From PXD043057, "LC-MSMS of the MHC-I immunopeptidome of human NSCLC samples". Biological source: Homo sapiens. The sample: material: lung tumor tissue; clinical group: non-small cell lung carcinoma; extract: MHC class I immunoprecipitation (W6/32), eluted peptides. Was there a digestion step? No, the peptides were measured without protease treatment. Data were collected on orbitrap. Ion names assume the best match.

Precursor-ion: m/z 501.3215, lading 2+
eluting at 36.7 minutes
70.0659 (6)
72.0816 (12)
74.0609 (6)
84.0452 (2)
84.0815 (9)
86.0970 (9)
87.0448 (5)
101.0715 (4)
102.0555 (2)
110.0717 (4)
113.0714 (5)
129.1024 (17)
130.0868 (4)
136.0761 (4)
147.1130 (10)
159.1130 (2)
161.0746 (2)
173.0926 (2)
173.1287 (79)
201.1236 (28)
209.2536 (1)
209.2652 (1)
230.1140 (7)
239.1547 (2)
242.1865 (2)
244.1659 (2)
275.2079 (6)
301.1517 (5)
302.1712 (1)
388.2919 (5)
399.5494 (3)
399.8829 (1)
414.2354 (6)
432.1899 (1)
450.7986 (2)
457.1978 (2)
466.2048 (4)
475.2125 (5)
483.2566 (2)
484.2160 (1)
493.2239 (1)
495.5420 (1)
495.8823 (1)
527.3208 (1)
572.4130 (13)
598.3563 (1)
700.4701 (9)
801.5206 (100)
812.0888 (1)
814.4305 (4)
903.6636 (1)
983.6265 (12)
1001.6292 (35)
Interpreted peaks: 801.5206 (y7); 173.1287 (a2); 1001.6292 (prec); 201.1236 (b2); 129.1024 (y1-H2O); 572.4130 (y5); 72.0816 (imm V); 147.1130 (y1); 84.0815 (imm K-NH3); 86.0970 (imm L/I); 700.4701 (y6); 230.1140 (int. TQ); 275.2079 (y2); 74.0609 (a1); 414.2354 (int. TQAI); 301.1517 (int. TQA); 388.2919 (y3); 101.0715 (imm Q); 130.0868 (y1-NH3); 84.0452 (imm Q-NH3); 483.2566 (b5-H2O); 450.7986 (y8++); 242.1865 (int. LK); 302.1712 (b3)
Possible sequences:
1. TVTQAILKK [secure, 99%]
Formula: C45H84N12O13; Cleavages seen: 7 of 8; From protein: Metalloreductase STEAP4 (STEAP4, Q687X5); Residues: 325-333; Measured neutral mass: 1000.628 Da; Order taken from the database: A5-I6